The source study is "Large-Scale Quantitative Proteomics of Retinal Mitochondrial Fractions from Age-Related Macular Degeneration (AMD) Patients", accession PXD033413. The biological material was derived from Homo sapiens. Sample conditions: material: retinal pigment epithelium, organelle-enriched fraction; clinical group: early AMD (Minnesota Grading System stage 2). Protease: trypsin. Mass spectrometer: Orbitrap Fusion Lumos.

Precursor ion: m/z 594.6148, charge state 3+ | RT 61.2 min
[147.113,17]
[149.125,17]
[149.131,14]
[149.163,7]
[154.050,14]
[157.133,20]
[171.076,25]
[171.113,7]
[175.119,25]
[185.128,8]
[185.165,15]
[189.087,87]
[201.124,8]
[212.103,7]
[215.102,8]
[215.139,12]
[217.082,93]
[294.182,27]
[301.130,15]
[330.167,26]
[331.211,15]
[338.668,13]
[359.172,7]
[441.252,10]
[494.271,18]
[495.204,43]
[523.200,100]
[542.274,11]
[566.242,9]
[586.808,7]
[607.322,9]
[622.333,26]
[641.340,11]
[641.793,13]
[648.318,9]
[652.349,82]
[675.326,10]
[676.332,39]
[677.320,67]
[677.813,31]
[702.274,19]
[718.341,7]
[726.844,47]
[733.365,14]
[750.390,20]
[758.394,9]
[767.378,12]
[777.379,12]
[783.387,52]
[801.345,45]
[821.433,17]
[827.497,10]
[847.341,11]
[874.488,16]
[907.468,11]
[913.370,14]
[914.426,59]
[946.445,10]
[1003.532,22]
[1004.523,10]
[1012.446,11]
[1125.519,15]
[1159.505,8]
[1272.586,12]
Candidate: SELVADREDDPNFFK [99%]
Formula: C78H116N20O28
Monoisotopic mass: 1780.8268 Da
Precursor error: -2.4 ppm
Backbone bonds with an ion: 9 of 14
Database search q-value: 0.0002
Source protein: Glutamate dehydrogenase 2, mitochondrial (GLUD2, P49448)
Protein's organism: Homo sapiens
Neutral mass: 1780.823 Da
Peptide ends: one end was not made by the enzyme
Ions assigned: {"147.113": "y1", "294.182": "y2", "441.252": "y3", "652.349": "y5", "767.378": "y6", "641.793": "y10 2+", "677.320": "y11 2+", "726.844": "y12 2+", "783.387": "y13 2+", "217.082": "b2", "330.167": "b3", "718.341": "y12-NH3 2+", "189.087": "a2", "359.172": "PNF internal"}